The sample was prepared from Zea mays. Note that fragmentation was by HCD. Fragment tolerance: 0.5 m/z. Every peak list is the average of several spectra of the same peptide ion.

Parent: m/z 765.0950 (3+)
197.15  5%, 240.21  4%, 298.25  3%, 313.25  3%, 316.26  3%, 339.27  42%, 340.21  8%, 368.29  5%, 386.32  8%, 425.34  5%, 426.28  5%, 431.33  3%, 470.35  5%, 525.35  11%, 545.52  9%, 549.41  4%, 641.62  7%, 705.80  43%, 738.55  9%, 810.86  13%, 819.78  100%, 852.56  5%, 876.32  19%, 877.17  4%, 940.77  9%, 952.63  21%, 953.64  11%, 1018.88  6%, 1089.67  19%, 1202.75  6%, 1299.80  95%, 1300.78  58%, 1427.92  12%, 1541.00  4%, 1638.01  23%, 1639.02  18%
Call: SVAGVEIPIQPLHTLTLYWR, firm
Mods: none | Cleavages seen: 12 of 19 | Stretches of unproven order: S1-A3, G4-V5, T16-R20
Matched peaks:
197.15  5% (?), 240.21  4% (b3-H2O+), 298.25  3% (b4-NH3+), 313.25  3% (?), 316.26  3% (?), 339.27  42% (?), 340.21  8% (?), 368.29  5% (?), 386.32  8% (a5+), 425.34  5% (?), 426.28  5% (y6++), 431.33  3% (?), 470.35  5% (?), 525.35  11% (b6-H2O+), 545.52  9% (y8++), 549.41  4% (?), 641.62  7% (y10-H2O++), 705.80  43% (?), 738.55  9% (y5+), 810.86  13% (y13-H2O++ or y13-NH3++), 819.78  100% (y13++), 852.56  5% (?), 876.32  19% (y14++), 877.17  4% (?), 940.77  9% (y15++), 952.63  21% (y7+), 953.64  11% (y7+ iso1), 1018.88  6% (y17++), 1089.67  19% (y8+), 1202.75  6% (y9+), 1299.80  95% (y10+), 1300.78  58% (y10+ iso1), 1427.92  12% (y11+), 1541.00  4% (y12+), 1638.01  23% (y13+), 1639.02  18% (?)